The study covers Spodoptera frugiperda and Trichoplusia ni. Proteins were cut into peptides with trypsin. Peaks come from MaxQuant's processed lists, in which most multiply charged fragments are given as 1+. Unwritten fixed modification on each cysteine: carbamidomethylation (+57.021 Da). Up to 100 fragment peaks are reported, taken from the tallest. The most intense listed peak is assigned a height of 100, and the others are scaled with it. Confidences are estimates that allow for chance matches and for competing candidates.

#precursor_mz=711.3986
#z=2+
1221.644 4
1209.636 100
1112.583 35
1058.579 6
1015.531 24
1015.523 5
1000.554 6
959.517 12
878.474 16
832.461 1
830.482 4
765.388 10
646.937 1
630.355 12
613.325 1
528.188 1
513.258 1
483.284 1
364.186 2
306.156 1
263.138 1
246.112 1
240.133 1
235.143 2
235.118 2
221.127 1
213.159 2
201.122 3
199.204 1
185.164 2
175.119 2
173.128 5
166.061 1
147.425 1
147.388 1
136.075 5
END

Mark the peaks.
175.119 → y_1 +R
765.388 → y_6
878.474 → y_7 +L
1015.531 → y_8 +H
1112.583 → y_9 +P
1209.636 → y_10 +P
213.159 → b_2 +IV
185.164 → a_2
235.118 → int(PH)
136.075 → Y immonium

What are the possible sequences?
  IVPPHLNAEIYR | 99%

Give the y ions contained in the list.
y1, y6, y7, y8, y9 and y10.